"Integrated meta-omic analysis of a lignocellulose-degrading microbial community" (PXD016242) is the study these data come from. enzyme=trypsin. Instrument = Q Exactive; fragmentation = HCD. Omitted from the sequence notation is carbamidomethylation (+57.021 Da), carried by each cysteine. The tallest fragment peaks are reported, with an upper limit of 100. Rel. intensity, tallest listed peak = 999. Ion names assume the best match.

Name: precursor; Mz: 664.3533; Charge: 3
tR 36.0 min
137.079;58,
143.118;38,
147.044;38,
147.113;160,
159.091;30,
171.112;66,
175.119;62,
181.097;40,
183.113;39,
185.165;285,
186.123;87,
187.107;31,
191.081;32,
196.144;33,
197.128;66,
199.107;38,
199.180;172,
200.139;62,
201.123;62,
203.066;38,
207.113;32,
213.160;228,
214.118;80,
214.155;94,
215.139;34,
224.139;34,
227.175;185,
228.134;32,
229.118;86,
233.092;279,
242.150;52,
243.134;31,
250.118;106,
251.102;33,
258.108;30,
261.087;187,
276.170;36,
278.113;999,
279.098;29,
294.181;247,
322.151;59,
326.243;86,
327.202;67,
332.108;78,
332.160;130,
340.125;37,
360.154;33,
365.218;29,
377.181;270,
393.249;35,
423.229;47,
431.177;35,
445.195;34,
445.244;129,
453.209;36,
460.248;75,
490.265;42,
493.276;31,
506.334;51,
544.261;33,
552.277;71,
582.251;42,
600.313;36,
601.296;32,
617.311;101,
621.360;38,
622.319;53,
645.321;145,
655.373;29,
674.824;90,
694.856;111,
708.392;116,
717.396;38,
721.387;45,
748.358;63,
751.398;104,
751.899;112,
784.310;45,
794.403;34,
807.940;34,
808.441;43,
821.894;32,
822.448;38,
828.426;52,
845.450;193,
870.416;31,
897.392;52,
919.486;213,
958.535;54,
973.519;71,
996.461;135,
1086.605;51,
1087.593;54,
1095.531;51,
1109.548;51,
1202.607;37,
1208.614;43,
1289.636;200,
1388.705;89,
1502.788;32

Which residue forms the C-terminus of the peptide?
Lysine (K).

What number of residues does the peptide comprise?
Peptide length = 17 residues.

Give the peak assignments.
147.113	y1
185.165	int(VI-CO)
186.123	int(NV-CO)
187.107	int(VS)
197.128	y3^2
199.180	int(IL-CO)
201.123	int(DL-CO)
203.066	int(SD)
213.160	int(VI)
214.118	int(NV)
215.139	int(EI-CO)
227.175	int(IL)
229.118	int(DL)
243.134	int(EI)
250.118	a2
261.087	b2-NH3
276.170	y2-H2O
278.113	b2
294.181	y2
326.243	int(VIL)
327.202	int(NVI)
332.108	int(SDE)
340.125	int(HSD)
360.154	b3-NH3
377.181	b3
393.249	y3
423.229	y7^2
431.177	int(VSDE)
445.195	int(SDEI)
453.209	int(IHSD)
490.265	b4
506.334	y4
621.360	y5
645.321	y11^2
694.856	y12^2
708.392	y6
751.398	y13^2
751.899	y13^2 13C
807.940	y14^2
808.441	y14^2 13C
828.426	y7-NH3
845.450	y7
958.535	y8
1202.607	y10
1289.636	y11
1388.705	y12

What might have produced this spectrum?
YNVILVSDEIHSDLVFK
Probability correct: 99%
Lower-ranked matches: none in contention

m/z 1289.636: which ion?
The peak at m/z 1289.636 comes from y11, that is, the last 11 residues (SDEIHSDLVFK), charge 1+.

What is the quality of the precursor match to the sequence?
m/z (calc) = 664.3543; error = -1.5 ppm.